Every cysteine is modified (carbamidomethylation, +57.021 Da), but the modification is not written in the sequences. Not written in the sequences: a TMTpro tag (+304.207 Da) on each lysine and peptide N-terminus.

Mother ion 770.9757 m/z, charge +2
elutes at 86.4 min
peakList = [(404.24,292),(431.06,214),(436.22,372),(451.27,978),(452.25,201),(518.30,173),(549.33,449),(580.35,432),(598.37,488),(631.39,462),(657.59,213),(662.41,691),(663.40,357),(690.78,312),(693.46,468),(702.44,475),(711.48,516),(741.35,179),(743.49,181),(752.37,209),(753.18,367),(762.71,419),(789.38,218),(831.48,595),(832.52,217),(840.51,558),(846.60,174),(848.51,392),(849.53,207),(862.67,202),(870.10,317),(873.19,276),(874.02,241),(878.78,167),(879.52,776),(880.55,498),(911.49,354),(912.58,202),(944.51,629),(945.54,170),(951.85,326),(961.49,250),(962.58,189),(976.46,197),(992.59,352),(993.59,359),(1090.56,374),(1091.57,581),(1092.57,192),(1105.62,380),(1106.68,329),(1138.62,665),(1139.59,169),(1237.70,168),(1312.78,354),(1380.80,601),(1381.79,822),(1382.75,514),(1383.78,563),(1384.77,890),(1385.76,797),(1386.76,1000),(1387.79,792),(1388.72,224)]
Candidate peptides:
1) MIIWLEK [99%]
Elemental formula: C61[13C]14H123N11[15N]4O16S | Error: +1.6 ppm | Bonds covered: 6 of 6 | Precursor neutral mass: 1539.937 Da
Annotation:
y1+ 451.27
y2+ 580.35
y3+ 693.46
y4+ 879.52
y5+ 992.59
y6+ 1105.62
b1+ 436.22
b2+ 549.33
b3+ 662.41
b4+ 848.51
b5+ 961.49
b6+ 1090.56
y1+ isotope 452.25
b3+ isotope 663.40
b4+ isotope 849.53
y4+ isotope 880.55
b5+ isotope 962.58
y6+ isotope 1106.68

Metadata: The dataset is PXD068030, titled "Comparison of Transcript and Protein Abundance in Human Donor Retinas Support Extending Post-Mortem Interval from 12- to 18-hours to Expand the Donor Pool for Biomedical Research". In terms of species, the sample is from Homo sapiens. Recorded for this sample: material: retina (macular punch inferior to fovea); mixed in multiplex: post-mortem interval 12 h and 18 h, 7 donors; fraction: high pH fraction 35% acetonitrile. For digestion, trypsin was used. Instrument: Orbitrap Eclipse; fragmentation: CID. Fragment m/z values are accurate only to about 0.5.